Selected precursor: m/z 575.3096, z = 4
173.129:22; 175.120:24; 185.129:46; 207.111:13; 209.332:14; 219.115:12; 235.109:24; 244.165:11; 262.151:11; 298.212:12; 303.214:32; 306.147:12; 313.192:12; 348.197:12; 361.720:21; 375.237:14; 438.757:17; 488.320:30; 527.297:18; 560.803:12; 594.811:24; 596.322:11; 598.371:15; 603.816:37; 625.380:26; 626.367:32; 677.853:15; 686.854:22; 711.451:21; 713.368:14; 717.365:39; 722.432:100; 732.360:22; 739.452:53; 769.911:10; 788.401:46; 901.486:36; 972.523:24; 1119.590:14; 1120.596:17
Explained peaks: [(175.120, "y1"), (262.151, "y2"), (375.237, "y3"), (488.320, "y4"), (625.380, "y5"), (313.192, "y5++"), (722.432, "y6"), (361.720, "y6++"), (527.297, "b4"), (626.367, "b5"), (739.452, "b6"), (438.757, "b7++"), (603.816, "b11++"), (732.360, "b13++"), (594.811, "b11-H2O++"), (598.371, "a5"), (711.451, "a6")]
Putative peptide: RLEQVLHADSGPC[Carbamidomethyl]LPHLLSR 99%
Modifications: carbamidomethylation on C13 | Formula: C99H164N32O29S | Precursor mass error: +1.3 ppm | Bond coverage: 12 of 19 | Measured neutral mass: 2297.209 Da | Order not shown by the fragments: R1-Q4, A8-G11, P12-C13
Probable co-eluting peptide: ALLAYAFALAGNQDKR, 3+, precursor 574.65. Ions: b2 185.129, b3 298.212, y2 303.214, y6 717.365, y7 788.401, y8 901.486, y9 972.523, y10 1119.590

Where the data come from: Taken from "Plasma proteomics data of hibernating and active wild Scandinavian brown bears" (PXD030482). The analysed material came from Ursus arctos arctos. The sample: material: blood plasma (EDTA); extract: 50K MWCO filter permeate. For digestion, trypsin was used. Fragmentation: HCD; instrument: Q Exactive HF.